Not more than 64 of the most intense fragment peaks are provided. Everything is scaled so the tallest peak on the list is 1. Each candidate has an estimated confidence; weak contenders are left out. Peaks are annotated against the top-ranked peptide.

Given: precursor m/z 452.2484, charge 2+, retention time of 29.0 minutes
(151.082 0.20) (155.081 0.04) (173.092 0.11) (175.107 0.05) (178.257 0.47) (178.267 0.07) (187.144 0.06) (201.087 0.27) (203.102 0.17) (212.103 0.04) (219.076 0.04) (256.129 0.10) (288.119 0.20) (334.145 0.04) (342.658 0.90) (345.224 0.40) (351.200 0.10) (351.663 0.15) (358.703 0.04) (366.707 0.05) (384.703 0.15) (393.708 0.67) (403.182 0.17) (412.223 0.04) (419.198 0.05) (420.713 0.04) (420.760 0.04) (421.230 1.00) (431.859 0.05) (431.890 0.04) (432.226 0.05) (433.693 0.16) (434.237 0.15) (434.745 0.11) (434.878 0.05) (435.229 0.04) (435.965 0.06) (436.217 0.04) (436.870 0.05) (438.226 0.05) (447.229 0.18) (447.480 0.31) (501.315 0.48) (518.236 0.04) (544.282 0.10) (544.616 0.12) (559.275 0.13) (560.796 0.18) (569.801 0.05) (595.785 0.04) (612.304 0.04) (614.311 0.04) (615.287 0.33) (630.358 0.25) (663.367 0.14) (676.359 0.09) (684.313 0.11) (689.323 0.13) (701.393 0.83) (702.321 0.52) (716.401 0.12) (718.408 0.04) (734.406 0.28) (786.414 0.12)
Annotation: 345.22 y3, 501.32 y5, 630.36 y6, 701.39 y7, 351.20 y7 2+, 203.10 b2, 403.18 b4, 559.28 b6, 786.41 b8, 393.71 b8 2+, 256.13 b3-H2O, 612.30 b7-H2O, 384.70 b8-H2O 2+, 175.11 a2
Possible identities:
* TTAEGVARV | secure
Mods: none
Chemical formula: C37H66N12O14
Precursor error: +0.1 ppm
Share of listed intensity explained: 33%
Probably co-isolated: AESPAGHSF, charge 2, m/z 451.70; its peaks: 201.09 b2, 288.12 b3, 518.24 y5, 615.29 y6, 702.32 y7

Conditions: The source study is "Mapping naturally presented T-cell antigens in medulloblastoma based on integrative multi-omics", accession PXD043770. The sample was sourced from Homo sapiens. Experimental condition: material: brain tumor tissue; clinical group: medulloblastoma; extract: HLA class I immunoprecipitation (W6/32). Measurement was carried out with no protease digestion. Spectra were recorded on Orbitrap Fusion Lumos using CID fragmentation.